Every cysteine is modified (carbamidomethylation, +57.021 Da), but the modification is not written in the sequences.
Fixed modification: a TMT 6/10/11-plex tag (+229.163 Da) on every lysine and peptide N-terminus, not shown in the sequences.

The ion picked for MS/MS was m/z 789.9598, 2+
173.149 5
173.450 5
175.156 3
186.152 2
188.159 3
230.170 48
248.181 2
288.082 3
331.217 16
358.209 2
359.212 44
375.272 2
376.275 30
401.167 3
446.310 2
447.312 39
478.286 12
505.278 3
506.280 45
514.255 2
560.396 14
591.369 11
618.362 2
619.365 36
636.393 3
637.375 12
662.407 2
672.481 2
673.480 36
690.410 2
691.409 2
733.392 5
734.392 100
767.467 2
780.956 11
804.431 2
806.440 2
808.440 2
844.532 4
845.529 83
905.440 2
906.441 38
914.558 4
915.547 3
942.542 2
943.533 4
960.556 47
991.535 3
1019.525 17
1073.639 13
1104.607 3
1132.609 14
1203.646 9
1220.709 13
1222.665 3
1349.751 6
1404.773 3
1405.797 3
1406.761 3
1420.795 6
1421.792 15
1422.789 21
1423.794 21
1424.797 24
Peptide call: EFLN[Deamidated]GDLIAK - firm, 99%
Mods: deamidation on N4; Formula: C67[13C]8H121N13[15N]2O21; Share of listed intensity explained: 79%; Bond coverage: 8 of 9
Fragment matches: 230.17 cleaved tag | 288.08 internal-N[Deamidated]GD | 331.22 a1 | 359.21 b1 | 376.28 y1 | 401.17 internal-LN[Deamidated]GD | 447.31 y2 | 478.29 a2 | 506.28 b2 | 560.40 y3 | 591.37 a3 | 619.37 b3 | 673.48 y4 | 734.39 b4 | 780.96 precursor-H2O^2+ | 845.53 y6 | 906.44 b6 | 942.54 y7-H2O | 943.53 y7-NH3 | 960.56 y7 | 991.54 a7 | 1019.53 b7 | 1073.64 y8 | 1104.61 a8 | 1132.61 b8 | 1203.65 b9 | 1220.71 y9

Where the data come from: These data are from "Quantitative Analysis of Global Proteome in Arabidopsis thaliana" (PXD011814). The sample was prepared from Arabidopsis thaliana. Cleaved with trypsin. MS/MS on Q Exactive, fragmentation by HCD.